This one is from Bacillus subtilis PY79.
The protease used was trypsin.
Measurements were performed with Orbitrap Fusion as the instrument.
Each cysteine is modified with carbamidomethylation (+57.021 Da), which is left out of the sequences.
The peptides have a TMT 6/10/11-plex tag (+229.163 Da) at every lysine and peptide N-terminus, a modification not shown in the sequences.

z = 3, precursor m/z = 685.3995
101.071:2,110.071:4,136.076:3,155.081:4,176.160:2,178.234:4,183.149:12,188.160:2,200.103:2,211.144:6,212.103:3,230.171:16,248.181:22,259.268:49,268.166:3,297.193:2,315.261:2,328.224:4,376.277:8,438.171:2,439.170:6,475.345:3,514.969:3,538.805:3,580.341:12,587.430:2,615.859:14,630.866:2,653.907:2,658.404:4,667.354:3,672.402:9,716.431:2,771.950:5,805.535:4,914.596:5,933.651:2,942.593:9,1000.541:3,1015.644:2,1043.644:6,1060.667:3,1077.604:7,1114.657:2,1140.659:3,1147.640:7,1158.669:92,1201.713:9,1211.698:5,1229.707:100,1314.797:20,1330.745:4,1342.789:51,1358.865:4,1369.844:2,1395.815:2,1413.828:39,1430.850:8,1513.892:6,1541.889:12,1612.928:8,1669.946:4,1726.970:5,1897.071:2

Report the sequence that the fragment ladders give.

Precursor m/z 685.3995, charge 3+, neutral mass 2053.177 Da.

b fragments, read from the N-terminus, starting with one proton (1.007):
b1 587.430: +586.423 = K(+229.16) with the terminal +229.16
b3 805.535: +218.105 = a gap, perhaps A + F
b4 942.593: +137.058 = H
b5 1043.644: +101.051 = T
b6 1158.669: +115.025 = D
b7 1229.707: +71.038 = A
b8 1342.789: +113.082 = L/I
b9 1413.828: +71.039 = A
b10 1541.889: +128.061 = Q
b11 1612.928: +71.039 = A
b12 1669.946: +57.018 = G
b13 1726.970: +57.024 = G
The gap from the last b ion to the whole peptide (MH+, less water) is 309.20, which corresponds to a gap, left open

What the steps support is K<218.105>HTDALAQAGG<309.20>; they leave the rest open. L is written for L/I.

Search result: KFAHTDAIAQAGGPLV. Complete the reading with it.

218.105: FA, 218.106 by calculation
309.20: PLV, 309.205 by calculation
The peptide's calculated mass is 2053.173 Da.

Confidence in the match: 99%
Peak assignments: {"b(7)": 1229.707, "b(6)": 1158.669, "b(8)": 1342.789, "b(9)": 1413.828, "a(8)": 1314.797, "intact tag": 230.171, "b(10)": 1541.889, "PL-28 internal": 183.149, "b(4)": 942.593, "a(7)": 1201.713, "b(11)": 1612.928, "PL internal": 211.144, "a(10)": 1513.892, "b(5)": 1043.644, "b(13)": 1726.970, "a(4)": 914.596, "b(7)-18": 1211.698, "b(3)": 805.535, "GP internal": 155.081, "b(12)": 1669.946, "immonium H": 110.071, "y(3)": 328.224, "GGP internal": 212.103, "b(6)-18": 1140.659, "GPL internal": 268.166, "a(5)": 1015.644, "AQ internal": 200.103, "immonium Q": 101.071, "b(9)-18": 1395.815, "b(1)": 587.430}